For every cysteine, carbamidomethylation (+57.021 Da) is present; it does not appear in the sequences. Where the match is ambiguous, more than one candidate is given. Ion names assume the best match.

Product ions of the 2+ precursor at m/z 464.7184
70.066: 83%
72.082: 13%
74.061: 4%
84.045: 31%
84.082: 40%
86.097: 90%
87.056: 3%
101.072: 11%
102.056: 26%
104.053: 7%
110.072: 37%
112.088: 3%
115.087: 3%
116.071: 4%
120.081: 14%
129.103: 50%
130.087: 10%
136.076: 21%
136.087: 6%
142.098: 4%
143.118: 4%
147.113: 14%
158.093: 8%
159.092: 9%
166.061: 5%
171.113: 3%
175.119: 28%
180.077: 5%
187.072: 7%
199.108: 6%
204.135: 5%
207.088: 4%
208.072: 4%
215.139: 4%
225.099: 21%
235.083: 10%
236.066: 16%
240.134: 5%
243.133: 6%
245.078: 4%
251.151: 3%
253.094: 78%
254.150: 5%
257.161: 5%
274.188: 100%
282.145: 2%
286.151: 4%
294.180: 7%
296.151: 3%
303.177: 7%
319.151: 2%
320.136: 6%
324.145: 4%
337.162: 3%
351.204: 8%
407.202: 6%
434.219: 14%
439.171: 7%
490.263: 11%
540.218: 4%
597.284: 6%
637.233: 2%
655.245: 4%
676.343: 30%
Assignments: immonium V (72.082) | immonium T (74.061) | immonium H (110.072) | immonium R-NH3 (112.088) | y1-NH3 (158.093) | immonium W (159.092) | y1 (175.119) | a2 (225.099) | b2-H2O (235.083) | b2 (253.094) | y2-NH3 (257.161) | y2 (274.188) | y6++ (407.202) | b3 (439.171) | y4 (490.263) | b4 (540.218) | b5-H2O (637.233) | b5 (655.245) | y5 (676.343)
Call: DHWTDVR 99%
Modified residues: none; Chemical formula: C40H57N13O13; Intensity explained: 40%; Cleavages seen: 6 of 6; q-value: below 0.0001; Source protein: LOC72520 protein (LOC72520, Q811J2); Location: 63-69; Taxon: Mus musculus; Measured neutral mass: 927.422 Da; Order not fixed by the main ion series: none

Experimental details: The sample derives from Mus musculus. Sample details: strain: GAN-KP gastric cancer cells; material: extracellular vesicles from conditioned medium. Peptides were generated by digestion with trypsin. Run on Q Exactive.